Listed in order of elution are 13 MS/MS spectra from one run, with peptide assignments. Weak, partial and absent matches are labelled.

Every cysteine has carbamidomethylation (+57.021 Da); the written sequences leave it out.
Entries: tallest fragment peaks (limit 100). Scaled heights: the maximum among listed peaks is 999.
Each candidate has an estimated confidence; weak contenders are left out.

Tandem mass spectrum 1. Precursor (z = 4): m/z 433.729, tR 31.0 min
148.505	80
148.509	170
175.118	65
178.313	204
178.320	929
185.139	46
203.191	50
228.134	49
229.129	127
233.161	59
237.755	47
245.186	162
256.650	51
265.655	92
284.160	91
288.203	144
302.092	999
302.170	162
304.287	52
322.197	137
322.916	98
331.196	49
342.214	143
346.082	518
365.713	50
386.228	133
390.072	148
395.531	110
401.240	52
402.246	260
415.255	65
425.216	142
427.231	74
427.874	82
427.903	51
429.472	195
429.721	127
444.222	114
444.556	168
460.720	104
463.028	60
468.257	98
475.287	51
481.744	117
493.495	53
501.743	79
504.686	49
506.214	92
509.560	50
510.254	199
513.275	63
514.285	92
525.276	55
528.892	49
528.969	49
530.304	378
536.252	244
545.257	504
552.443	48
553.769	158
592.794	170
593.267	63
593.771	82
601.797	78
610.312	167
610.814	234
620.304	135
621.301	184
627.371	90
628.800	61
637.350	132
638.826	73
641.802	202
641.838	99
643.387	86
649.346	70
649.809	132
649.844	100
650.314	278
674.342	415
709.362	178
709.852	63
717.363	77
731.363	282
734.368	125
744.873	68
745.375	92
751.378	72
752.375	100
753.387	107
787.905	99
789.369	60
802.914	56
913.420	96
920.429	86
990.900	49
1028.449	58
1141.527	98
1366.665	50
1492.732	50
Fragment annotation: 175.118 [y1 +R], 288.203 [y2 +L], 402.246 [y3 +N], 530.304 [y4 +Q], 265.655 [y4++], 643.387 [y5 +L], 322.197 [y5++], 365.713 [y6++ +S], 717.363 [y13++], 386.228 [z3 +NLR], 514.285 [z4 +Q], 627.371 [z5 +L], 709.362 [z13++], 744.873 [z14++ +A], 228.134 [b2 +NI], 501.743 [b10++], 545.257 [b11++ +S], 601.797 [b12++ +L], 444.222 [b13+++ +Q], 734.368 [c7], 920.429 [c9 +GE], 460.720 [c9++], 510.254 [c10++ +V], 553.769 [c11++ +S], 610.312 [c12++ +L], 674.342 [c13++ +Q], 731.363 [c14++ +N], 787.905 [c15++ +L], 513.275 [y4-NH3], 536.252 [b11-H2O++], 592.794 [b12-H2O++], 429.472 [parent-NH3++++], 429.721 [parent-NH3++++ isotope], 444.556 [b13+++ isotope], 610.814 [c12++ isotope], 745.375 [z14++ isotope]
Putative IDs:
1. NIAHSHGGEVSLQNLR (prob. 0.99)
Theoretical neutral mass: 1730.8812 Da

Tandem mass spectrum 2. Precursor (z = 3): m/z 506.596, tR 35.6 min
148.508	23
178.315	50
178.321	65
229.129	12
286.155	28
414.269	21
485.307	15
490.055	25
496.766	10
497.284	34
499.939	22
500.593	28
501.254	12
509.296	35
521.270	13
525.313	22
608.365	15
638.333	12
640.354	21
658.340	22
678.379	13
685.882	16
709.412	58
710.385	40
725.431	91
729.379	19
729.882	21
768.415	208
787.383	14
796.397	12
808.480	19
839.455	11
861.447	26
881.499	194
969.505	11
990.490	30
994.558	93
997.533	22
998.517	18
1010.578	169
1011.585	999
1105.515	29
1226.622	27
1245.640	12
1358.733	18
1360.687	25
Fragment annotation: 414.269 [z3 +RVR], 658.340 [z5 +ED], 998.517 [z8 +KPD], 1226.622 [z10 +DL], 521.270 [c4], 861.447 [c7 +KPD], 990.490 [c8 +E], 1105.515 [c9 +D], 1360.687 [c11 +RV], 500.593 [parent-H2O+++]
Putative IDs:
1. QFDLKPDEDRVR (prob. 0.90)
Theoretical neutral mass: 1516.7634 Da

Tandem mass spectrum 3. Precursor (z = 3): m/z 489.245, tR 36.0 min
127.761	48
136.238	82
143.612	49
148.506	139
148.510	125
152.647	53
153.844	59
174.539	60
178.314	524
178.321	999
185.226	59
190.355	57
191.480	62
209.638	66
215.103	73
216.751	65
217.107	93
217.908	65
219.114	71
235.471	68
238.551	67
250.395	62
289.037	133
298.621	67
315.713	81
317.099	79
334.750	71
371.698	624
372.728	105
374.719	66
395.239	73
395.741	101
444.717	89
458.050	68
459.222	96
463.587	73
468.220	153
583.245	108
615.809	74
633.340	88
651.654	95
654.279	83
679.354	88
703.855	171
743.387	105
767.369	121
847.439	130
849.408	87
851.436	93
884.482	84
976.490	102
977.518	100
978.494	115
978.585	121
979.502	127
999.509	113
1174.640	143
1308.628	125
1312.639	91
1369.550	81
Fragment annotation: 459.222 [z3 +HYR], 884.482 [z7], 999.509 [z8 +D], 1312.639 [z11 +TPD], 468.220 [c4], 583.245 [c5 +D], 654.279 [c6 +A], 767.369 [c7 +L], 1308.628 [c11]
Putative IDs:
1. HTPDDALLQHYR (prob. 0.90)
Theoretical neutral mass: 1464.7110 Da

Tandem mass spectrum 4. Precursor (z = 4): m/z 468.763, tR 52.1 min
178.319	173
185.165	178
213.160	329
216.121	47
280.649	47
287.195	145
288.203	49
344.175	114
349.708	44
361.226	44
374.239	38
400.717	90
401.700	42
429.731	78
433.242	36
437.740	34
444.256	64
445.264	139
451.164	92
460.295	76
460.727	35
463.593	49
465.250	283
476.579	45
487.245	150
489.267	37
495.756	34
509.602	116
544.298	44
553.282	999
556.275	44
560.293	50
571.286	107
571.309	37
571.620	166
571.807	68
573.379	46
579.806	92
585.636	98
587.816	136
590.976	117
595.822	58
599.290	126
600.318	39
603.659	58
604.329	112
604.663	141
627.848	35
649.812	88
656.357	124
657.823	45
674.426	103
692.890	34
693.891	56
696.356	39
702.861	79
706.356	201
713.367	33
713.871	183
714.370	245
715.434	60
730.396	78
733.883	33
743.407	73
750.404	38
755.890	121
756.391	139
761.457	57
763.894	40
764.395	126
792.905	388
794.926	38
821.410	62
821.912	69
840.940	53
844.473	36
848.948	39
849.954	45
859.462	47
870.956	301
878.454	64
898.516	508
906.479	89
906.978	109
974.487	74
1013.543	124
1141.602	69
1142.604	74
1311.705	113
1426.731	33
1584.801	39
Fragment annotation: 587.816 [y11++], 579.806 [z11++], 692.890 [z13++ +LI], 750.404 [z14++ +D], 349.708 [b6++], 974.487 [b8 +EM[+15.9949]], 374.239 [c3 +IKD], 489.267 [c4 +D], 715.434 [c6 +LI], 844.473 [c7 +E], 743.407 [c13++]
Putative IDs:
1. IKDDLIEM[+15.9949]RPIAGTVGK (prob. 0.90)
Theoretical neutral mass: 1871.0186 Da

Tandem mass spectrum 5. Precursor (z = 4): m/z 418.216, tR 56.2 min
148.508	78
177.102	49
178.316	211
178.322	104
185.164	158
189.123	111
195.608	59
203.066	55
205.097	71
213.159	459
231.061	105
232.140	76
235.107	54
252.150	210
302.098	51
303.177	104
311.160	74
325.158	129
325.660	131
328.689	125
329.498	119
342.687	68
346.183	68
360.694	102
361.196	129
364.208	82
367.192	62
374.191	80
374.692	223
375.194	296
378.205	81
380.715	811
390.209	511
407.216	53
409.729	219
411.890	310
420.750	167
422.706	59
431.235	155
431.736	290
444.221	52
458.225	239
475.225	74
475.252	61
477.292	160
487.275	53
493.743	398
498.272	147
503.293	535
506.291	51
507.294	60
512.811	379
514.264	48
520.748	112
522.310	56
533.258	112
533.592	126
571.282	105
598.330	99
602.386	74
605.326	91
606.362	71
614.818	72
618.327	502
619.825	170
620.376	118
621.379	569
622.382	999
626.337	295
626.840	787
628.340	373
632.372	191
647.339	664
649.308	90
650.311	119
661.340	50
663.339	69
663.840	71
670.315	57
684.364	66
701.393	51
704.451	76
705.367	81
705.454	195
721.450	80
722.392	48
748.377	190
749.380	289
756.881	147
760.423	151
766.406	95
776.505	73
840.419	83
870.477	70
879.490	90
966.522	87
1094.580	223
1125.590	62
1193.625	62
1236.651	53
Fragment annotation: 422.706 [y7++], 458.225 [y8++ +A], 493.743 [y9++ +A], 329.498 [y9+++], 367.192 [y10+++ +L], 514.264 [z4], 663.339 [z12++], 571.282 [b5], 684.364 [b6 +L], 342.687 [b6++], 378.205 [b7++ +A], 346.183 [c3 +GDR], 475.225 [c4 +E], 701.393 [c6 +LL], 614.818 [c12++], 756.881 [c14++ +HF], 663.840 [z12++ isotope]
Putative IDs:
1. GDRELLAAAQDAHFR (prob. 0.90)
Theoretical neutral mass: 1668.8332 Da
Probable second peptide in the scan: EHVWPVLSAGR (3+), giving 232.140 [y2], 303.177 [y3], 390.209 [y4], 503.293 [y5], 649.308 [b5], 748.377 [b6]

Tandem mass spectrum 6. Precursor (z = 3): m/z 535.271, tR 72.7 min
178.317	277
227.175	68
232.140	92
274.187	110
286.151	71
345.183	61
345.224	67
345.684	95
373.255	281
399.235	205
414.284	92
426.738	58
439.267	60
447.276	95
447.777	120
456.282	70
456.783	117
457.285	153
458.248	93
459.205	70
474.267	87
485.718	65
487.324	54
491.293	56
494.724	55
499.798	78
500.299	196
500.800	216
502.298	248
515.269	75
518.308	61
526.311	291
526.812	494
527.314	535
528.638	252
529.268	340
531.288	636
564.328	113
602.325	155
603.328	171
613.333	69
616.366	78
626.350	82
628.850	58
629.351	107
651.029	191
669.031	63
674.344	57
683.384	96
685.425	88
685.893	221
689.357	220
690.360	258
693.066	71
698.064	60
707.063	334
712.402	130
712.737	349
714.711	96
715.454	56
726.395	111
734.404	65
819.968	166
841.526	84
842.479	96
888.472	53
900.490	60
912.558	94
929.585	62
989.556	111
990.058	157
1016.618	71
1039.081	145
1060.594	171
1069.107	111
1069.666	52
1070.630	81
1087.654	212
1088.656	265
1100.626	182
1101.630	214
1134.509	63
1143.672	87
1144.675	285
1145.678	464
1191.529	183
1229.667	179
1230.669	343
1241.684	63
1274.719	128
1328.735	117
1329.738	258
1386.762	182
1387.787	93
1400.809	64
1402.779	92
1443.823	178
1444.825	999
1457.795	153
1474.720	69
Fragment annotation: 487.324 [y5], 616.366 [y6 +E], 414.284 [z4], 900.490 [z9], 515.269 [z10++ +E], 1134.509 [c10], 1191.529 [c11 +G], 1474.720 [c14 +VLA], 529.268 [parent-H2O+++]
Putative IDs:
1. EQLMGEQTAEGVLAK (prob. 0.90)
Theoretical neutral mass: 1602.7923 Da

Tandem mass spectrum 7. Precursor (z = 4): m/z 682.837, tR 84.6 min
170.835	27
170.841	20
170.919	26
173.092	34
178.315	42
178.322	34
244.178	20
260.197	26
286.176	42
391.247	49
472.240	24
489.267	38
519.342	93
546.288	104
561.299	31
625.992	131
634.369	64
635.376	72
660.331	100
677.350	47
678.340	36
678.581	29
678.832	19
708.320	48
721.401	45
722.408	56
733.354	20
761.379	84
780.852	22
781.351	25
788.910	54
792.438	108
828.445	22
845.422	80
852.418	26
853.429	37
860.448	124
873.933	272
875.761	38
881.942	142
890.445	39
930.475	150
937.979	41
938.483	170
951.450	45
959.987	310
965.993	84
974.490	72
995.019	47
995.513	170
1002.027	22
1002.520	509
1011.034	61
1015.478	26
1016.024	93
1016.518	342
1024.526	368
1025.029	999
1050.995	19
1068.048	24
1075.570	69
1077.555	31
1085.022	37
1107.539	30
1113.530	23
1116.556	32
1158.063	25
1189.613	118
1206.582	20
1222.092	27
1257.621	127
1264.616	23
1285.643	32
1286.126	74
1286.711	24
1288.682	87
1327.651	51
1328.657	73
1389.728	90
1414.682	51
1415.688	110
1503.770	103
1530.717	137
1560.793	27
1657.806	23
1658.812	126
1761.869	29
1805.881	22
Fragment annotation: 1286.711 [y11], 828.445 [z7], 472.240 [z8++ +D], 1085.022 [z18++], 1113.530 [z19++ +G], 1206.582 [z21++ +SV], 875.761 [z24+++ +AAA], 561.299 [c7], 780.852 [c15++], 951.450 [c18++ +LLD], 1015.478 [c19++ +Q], 1050.995 [c20++ +A], 1107.539 [c21++ +L], 1158.063 [c22++ +T], 1222.092 [c23++ +Q], 1286.126 [c24++ +Q], 678.581 [parent-NH3++++], 678.832 [parent-NH3++++ isotope], 781.351 [c15++ isotope]
Putative IDs:
1. SAAASVGDDHHAWHTLLDQALTQQR (prob. 0.90)
Theoretical neutral mass: 2727.3113 Da

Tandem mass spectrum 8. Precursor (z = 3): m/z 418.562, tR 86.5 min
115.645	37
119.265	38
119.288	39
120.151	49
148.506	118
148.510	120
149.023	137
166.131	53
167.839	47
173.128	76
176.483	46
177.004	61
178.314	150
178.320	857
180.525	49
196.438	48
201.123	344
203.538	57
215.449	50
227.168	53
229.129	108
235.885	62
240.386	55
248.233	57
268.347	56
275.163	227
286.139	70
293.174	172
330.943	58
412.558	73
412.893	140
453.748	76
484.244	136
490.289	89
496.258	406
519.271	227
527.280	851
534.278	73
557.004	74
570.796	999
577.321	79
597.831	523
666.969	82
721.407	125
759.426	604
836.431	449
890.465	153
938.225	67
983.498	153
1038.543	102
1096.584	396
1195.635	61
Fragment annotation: 453.748 [y7++], 527.280 [y8++ +F], 570.796 [y9++ +S], 534.278 [z4], 759.426 [z6 +KP], 890.465 [z7 +M], 519.271 [z8++ +F], 201.123 [b2 +IS], 496.258 [c4], 721.407 [c6 +KP], 836.431 [c7 +D], 983.498 [c8 +F], 1096.584 [c9 +L], 1038.543 [z8+H], 173.128 [a2], 412.558 [parent-H2O+++]
Putative IDs:
1. ISFMKPDFLR (prob. 0.99)
Theoretical neutral mass: 1252.6638 Da

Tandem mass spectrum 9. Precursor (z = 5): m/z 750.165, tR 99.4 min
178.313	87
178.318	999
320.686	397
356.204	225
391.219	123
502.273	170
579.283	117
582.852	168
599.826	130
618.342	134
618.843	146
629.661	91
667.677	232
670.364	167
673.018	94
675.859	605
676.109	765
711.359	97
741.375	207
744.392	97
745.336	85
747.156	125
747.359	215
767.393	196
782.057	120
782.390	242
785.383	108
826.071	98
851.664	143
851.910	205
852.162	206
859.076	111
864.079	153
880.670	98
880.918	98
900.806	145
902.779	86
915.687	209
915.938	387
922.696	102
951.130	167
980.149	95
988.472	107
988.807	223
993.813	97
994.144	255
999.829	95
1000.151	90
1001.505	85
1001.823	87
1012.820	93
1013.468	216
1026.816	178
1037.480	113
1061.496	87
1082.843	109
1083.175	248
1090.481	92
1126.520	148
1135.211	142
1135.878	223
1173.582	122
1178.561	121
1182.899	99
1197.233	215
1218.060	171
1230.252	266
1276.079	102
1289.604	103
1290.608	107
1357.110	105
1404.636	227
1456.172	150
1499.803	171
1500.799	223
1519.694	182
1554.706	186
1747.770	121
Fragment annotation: 673.018 [y18+++], 711.359 [y19+++ +D], 864.079 [y23+++], 993.813 [y26+++ +EFL], 1178.561 [y31+++], 320.686 [z6++], 356.204 [z7++ +A], 599.826 [z11++], 629.661 [z17+++], 667.677 [z18+++ +N], 782.057 [z21+++ +DID], 988.472 [z26+++], 1026.816 [z27+++ +D], 1082.843 [z29+++ +AP], 579.283 [b11++], 502.273 [c5], 670.364 [c7 +AP], 785.383 [c8 +D], 1061.496 [c10 +EF], 1289.604 [c12 +LD], 1404.636 [c13 +D], 1747.770 [c16 +DID], 1090.481 [c20++], 1218.060 [c22++ +RV], 1357.110 [c24++ +DY], 1554.706 [c28++], 1197.233 [c33+++], 1173.582 [c11-H], 782.390 [z21+++ isotope], 988.807 [z26+++ isotope], 994.144 [y26+++ isotope], 1083.175 [z29+++ isotope], 1290.608 [c12 isotope]
Putative IDs:
1. AAADRAPDEFLDDDIDNFGNRVDYVPQAKPAQGR (prob. 0.99)
Theoretical neutral mass: 3745.7721 Da

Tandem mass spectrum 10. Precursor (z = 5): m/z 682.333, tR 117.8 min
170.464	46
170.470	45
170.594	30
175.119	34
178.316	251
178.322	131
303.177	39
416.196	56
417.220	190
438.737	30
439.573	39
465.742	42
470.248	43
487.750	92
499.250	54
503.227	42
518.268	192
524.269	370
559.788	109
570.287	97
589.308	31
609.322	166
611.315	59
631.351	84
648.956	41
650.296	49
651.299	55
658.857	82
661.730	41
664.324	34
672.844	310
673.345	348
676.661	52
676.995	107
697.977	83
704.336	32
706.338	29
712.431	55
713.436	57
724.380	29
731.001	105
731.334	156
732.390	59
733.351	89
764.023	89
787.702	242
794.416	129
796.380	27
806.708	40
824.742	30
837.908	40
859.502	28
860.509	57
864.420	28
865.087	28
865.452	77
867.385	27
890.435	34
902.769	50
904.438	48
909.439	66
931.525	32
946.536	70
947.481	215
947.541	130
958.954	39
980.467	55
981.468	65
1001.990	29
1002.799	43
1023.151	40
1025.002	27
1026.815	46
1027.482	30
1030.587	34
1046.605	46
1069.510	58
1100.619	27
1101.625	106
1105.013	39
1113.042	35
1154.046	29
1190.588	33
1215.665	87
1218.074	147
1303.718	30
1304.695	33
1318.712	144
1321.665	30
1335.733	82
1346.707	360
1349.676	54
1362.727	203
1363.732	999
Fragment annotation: 438.737 [y9++], 524.269 [y11++ +GN], 559.788 [y12++ +A], 609.322 [y13++ +V], 658.857 [y14++ +V], 439.573 [y14+++], 732.390 [y15++ +F], 470.248 [z5], 487.750 [z10++], 724.380 [z15++], 1113.042 [z21++], 864.420 [z25+++], 1002.799 [z29+++], 648.956 [b17+++], 697.977 [b18+++ +F], 731.001 [b19+++ +V], 764.023 [b20+++ +V], 787.702 [b21+++ +A], 806.708 [b22+++ +G], 518.268 [c4], 589.308 [c5 +A], 704.336 [c6 +D], 867.385 [c15++], 1154.046 [c20++], 1218.074 [c22++ +AG], 980.467 [c27+++], 1023.151 [c29+++ +AG], 731.334 [b19+++ isotope]
Putative IDs:
1. WKADADNHGATDFTWDLFVVAGNPGVHAGNPK (prob. 0.99)
Theoretical neutral mass: 3406.6119 Da

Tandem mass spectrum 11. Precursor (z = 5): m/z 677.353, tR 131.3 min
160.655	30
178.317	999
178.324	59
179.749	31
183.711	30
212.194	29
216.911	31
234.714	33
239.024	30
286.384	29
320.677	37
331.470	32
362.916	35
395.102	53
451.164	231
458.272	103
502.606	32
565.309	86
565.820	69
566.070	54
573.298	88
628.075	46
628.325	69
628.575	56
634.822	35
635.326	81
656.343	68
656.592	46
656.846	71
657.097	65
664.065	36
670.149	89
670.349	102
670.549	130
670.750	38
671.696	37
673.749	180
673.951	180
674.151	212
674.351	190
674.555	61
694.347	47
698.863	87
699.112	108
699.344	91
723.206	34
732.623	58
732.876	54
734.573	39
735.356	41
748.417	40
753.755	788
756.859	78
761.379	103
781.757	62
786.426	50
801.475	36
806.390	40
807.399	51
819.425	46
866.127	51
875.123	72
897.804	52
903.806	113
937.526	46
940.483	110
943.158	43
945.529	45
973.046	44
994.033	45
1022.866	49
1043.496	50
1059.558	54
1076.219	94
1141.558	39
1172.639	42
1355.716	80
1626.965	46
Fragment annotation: 458.272 [y4], 573.298 [y5 +D], 674.351 [y6 +T], 786.426 [y21+++], 940.483 [z24+++], 903.806 [b23+++], 565.309 [c5], 694.347 [c6 +E], 1043.496 [c8 +YW], 634.822 [c10++ +KP], 943.158 [c24+++], 656.343 [y6-H2O], 673.749 [parent-H2O^5], 673.951 [parent-NH3^5], 674.151 [parent-NH3^5 isotope]
Putative IDs:
1. FTGNKEYWKPDDVKIDNLIFAITTDPSVR (prob. 0.90)
Theoretical neutral mass: 3381.7245 Da

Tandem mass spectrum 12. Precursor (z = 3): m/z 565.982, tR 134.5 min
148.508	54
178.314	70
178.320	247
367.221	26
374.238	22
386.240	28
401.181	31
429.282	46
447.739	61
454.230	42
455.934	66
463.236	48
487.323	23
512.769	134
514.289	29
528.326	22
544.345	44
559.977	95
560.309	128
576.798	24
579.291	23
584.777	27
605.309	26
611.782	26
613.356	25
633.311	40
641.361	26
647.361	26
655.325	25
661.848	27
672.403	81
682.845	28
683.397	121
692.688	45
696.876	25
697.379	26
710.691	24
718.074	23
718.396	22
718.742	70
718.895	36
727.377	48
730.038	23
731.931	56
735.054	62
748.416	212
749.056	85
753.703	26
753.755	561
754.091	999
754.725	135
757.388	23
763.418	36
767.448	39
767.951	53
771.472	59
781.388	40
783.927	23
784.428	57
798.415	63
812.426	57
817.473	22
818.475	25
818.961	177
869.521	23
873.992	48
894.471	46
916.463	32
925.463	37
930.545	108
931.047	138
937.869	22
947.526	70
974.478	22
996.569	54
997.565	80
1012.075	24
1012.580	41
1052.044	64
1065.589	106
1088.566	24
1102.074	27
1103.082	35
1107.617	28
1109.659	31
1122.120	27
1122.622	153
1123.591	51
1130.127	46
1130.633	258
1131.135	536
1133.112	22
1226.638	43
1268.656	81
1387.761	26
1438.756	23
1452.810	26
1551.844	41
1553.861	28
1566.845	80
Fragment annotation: 374.238 [y3 +LNK], 487.323 [y4 +L], 544.345 [y5 +G], 672.403 [y6 +Q], 771.472 [y7 +V], 386.240 [y7++], 528.326 [z5], 1268.656 [z12], 1438.756 [z14 +LG], 1551.844 [z15 +L], 925.463 [b9], 429.282 [c4], 641.361 [c6 +DP], 1226.638 [c12], 1452.810 [c14 +LL], 1566.845 [c15 +N], 718.895 [y14-H2O++], 559.977 [parent-H2O+++], 560.309 [parent-NH3+++]
Putative IDs:
1. QLLGDPDSVVQGLLNK (prob. 0.90)
Theoretical neutral mass: 1694.9203 Da

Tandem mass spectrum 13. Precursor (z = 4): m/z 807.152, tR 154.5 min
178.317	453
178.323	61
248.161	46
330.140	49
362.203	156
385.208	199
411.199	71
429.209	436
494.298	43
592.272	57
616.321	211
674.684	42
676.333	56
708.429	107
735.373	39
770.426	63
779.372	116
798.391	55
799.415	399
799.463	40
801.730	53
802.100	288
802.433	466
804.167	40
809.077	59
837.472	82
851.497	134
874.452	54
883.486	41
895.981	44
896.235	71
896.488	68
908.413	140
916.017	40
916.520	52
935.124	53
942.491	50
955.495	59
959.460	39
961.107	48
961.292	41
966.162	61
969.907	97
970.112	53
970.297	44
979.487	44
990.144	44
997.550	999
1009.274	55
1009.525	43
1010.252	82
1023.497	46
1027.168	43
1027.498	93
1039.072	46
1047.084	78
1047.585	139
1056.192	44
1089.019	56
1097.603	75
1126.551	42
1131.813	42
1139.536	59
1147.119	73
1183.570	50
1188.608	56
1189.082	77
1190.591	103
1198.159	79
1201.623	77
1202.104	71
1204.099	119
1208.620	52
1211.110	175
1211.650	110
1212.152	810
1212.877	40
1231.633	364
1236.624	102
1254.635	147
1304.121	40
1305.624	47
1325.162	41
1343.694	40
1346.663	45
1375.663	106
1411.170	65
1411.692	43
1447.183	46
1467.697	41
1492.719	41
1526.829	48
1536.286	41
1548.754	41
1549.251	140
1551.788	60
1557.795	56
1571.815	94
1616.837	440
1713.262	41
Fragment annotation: 494.298 [y4], 1023.497 [y9], 1346.663 [z26++], 1411.170 [z27++ +E], 1304.121 [c24++], 1548.754 [c29++], 1254.635 [b11-H2O], 874.452 [c7-H], 1549.251 [c29++ isotope]
Putative IDs:
1. LFQEDPKTEAIVM[+15.9949]IGEIGGSAEEEAAAYIK (prob. 0.60)

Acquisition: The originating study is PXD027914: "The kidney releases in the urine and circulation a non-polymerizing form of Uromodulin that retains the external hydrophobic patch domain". Cleavage enzyme: trypsin. Fragmentation: EThcD.